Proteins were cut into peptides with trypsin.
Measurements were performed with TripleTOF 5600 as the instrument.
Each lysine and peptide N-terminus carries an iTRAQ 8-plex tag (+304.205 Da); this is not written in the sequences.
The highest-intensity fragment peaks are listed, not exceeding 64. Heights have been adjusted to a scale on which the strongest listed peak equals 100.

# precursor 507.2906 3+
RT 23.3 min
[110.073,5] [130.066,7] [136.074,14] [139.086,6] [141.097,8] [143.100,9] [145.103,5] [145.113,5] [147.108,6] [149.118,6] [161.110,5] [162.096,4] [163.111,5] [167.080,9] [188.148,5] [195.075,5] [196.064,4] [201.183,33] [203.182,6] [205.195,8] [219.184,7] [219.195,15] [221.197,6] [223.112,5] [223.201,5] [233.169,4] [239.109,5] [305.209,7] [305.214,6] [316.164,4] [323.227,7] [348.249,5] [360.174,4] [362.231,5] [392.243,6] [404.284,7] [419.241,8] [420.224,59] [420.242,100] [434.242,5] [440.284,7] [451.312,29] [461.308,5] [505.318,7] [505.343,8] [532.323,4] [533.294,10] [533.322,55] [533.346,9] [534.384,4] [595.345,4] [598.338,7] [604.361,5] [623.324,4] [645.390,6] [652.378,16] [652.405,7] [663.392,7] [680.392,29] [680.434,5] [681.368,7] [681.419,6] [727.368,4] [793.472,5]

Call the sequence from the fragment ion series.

Taking the precursor at m/z 507.2906 with its charge of 3+, we get a neutral mass of 1518.850 Da.

The y ions, taken from the C-terminus, build up from water plus a proton (19.018):
y1 451.312: +432.294 = K(+304.21)
y2 598.338: +147.026 = M(+15.99)
y3 727.368: +129.030 = E
From the final y ion to the full peptide (MH+): 792.49 = a gap, left open

Series: b; read from: N-terminus; start: a proton (1.007):
b1 420.242: +419.235 = D with the terminal +304.21
b2 533.322: +113.080 = L/I
b3 680.392: +147.070 = F
b4 793.472: +113.080 = L/I
From: last b ion; to: whole peptide (MH+ - H2O); difference: 708.37 = a gap, left open

DIFIEM[+15.9949]K matches; calculated mass 1518.858 Da. Telling L from I takes more than these masses.

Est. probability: 99%
Peak labels:
420.24	b1+
533.32	b2+
451.31	y1+
680.39	b3+
505.32	a2+
598.34	y2+
305.21	whole tag
663.39	y3-CH4SO+
652.41	a3+
392.24	a1+
793.47	b4+
727.37	y3+